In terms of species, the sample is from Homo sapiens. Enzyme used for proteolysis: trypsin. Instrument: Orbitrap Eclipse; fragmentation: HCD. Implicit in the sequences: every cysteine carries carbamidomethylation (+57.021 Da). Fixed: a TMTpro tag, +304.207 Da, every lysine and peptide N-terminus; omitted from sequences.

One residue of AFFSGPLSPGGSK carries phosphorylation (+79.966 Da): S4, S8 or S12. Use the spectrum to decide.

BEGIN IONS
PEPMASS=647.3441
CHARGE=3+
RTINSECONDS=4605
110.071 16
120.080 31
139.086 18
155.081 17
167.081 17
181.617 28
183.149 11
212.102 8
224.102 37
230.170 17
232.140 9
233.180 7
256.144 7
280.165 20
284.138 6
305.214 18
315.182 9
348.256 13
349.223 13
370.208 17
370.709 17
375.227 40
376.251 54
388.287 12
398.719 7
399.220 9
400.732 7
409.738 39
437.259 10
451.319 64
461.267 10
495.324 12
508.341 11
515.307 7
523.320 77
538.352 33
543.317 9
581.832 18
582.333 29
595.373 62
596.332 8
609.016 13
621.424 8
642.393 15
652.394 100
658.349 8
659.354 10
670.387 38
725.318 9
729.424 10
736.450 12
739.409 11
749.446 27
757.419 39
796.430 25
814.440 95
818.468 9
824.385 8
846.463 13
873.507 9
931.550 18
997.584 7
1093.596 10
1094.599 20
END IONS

Ion(s) b4 at 757.419 and b5 at 814.440: match for S8, no match for S4. What is seen for y5^2 at 375.227, y3 at 595.373 and y4 at 652.394 fits S8 and does not fit S12. S8 is the modified position, so the peptide reads AFFSGPLS[Phospho]PGGSK.

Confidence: near certain, 99%
Peak annotations:
451.32  y1
538.35  y2
595.37  y3
652.39  y4
749.45  y5
375.23  y5^2
376.25  b1
523.32  b2
670.39  b3
757.42  b4
814.44  b5
818.47  y6-98
409.74  y6-98^2
931.55  y7-98
543.32  y9-98^2
739.41  b4-18
796.43  b5-18
1093.60  b8-98
348.26  a1
495.32  a2
642.39  a3
729.42  a4
155.08  GP internal
212.10  PGG internal
120.08  imm. F
305.21  intact tag